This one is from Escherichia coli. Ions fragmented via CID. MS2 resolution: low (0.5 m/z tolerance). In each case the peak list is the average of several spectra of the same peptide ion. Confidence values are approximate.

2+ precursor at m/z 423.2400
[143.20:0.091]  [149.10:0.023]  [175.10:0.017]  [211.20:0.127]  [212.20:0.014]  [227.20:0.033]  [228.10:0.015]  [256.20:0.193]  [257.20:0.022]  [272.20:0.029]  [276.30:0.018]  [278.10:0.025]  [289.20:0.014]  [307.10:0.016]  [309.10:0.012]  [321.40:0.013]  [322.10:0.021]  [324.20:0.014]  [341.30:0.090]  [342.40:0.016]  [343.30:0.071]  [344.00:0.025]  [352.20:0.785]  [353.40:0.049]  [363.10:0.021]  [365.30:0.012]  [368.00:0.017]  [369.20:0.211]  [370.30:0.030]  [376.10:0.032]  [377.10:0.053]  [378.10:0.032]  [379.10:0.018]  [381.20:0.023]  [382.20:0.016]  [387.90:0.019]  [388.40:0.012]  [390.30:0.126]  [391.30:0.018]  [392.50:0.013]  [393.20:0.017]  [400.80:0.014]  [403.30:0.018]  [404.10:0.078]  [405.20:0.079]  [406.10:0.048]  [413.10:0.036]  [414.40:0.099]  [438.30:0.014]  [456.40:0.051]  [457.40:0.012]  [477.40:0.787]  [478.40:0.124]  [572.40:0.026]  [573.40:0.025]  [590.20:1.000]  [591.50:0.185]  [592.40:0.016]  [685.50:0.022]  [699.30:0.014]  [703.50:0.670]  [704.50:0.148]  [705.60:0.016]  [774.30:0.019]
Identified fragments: y3 +NEK at 390.30 | y4 +S at 477.40 | y6 +IL at 703.50 | y6++ at 352.20 | b2 +AA at 143.20 | b3 +I at 256.20 | b4 +L at 369.20 | b5 +S at 456.40 | y5-H2O at 572.40 | y6-H2O at 685.50 | a4 at 341.30 | p-H2O++ at 414.40 | b4 isotope at 370.30 | y3 isotope at 391.30 | b5 isotope at 457.40 | y4 isotope at 478.40 | y6 isotope at 704.50
Candidate sequences: {"AAILSNEK": "99%"}
Mods: none | Chemical formula: C36H64N10O13 | Calculated monoisotopic mass: 844.4654 Da | Intensity explained: 59%